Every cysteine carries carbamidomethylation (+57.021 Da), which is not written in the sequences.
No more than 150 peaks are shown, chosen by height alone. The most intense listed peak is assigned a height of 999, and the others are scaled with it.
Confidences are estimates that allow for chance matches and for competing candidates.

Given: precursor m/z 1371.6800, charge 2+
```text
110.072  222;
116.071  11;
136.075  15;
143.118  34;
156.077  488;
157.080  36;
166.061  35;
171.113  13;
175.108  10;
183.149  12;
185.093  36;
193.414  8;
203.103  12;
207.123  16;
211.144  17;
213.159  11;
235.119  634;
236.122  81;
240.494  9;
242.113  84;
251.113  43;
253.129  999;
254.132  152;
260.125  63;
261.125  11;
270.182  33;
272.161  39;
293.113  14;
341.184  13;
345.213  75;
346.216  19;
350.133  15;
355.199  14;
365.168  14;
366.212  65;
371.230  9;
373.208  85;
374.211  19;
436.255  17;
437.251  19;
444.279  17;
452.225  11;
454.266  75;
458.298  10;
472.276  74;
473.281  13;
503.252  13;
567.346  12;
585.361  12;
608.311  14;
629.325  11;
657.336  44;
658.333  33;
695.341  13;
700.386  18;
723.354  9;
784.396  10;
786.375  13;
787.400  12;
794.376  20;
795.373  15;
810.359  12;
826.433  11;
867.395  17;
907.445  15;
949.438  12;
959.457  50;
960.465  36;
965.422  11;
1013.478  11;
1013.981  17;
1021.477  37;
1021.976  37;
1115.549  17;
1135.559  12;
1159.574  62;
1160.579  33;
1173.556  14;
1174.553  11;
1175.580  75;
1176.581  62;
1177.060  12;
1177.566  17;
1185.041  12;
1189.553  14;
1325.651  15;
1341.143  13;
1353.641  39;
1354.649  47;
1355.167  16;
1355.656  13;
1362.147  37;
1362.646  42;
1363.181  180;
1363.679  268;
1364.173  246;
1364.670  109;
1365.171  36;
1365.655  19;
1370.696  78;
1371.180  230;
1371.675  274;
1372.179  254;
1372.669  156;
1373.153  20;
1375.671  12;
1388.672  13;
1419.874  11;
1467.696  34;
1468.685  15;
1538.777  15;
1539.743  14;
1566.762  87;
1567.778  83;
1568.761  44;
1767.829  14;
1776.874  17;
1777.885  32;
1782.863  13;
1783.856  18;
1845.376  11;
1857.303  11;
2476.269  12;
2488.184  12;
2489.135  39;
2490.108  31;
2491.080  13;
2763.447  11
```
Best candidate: TTGIVMDSGDGVTHIVPIYEGYALPH [very likely, 90%]
Modified residues: none
Formula: C123H188N30O39S
Monoisotopic mass: 2741.3371 Da
Share of listed intensity explained: 61%
Protein: Beta-actin-like protein 2 (ACTBL2, Q562R1)
Protein positions: 149-174
Neutral mass: 2741.345 Da
Assigned peaks: 110.07 immonium H, 136.08 immonium Y, 143.12 internal GI-28, 156.08 y1, 157.08 y1 iso1, 171.11 internal GI, 175.11 a2, 183.15 internal PI-28, 185.09 b2-18, 203.10 b2, 211.14 internal PI, 213.16 internal IV, 235.12 y2-18, 236.12 y2-18 iso1, 242.11 b3-18, 253.13 y2, 254.13 y2 iso1, 260.13 b3, 261.13 b3 iso1, 270.18 internal GIV, 272.16 internal TGI, 293.11 internal YE, 345.21 a4, 346.22 a4 iso1, 350.13 internal YEG, 355.20 b4-18, 366.21 y3, 371.23 internal TGIV, 373.21 b4, 374.21 b4 iso1, 437.25 y4, 444.28 a5, 454.27 b5-18, 472.28 b5, 473.28 b5 iso1, 503.25 internal PIYE, 657.34 y6, 658.33 y6 iso1, 786.38 y7, 949.44 y8, 1159.57 y10, 1160.58 y10 iso1, 1371.68 p^2, 1372.18 p^2 iso1, 1372.67 p^2 iso2

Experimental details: The sample was sourced from Homo sapiens. Sample conditions: material: prostate tissue, formalin-fixed paraffin-embedded; method: Super-SILAC spike-in standard, SAX fractionation, Q Exactive; extract: whole cell protein extract, FASP digest. Tandem mass spectra were obtained by HCD.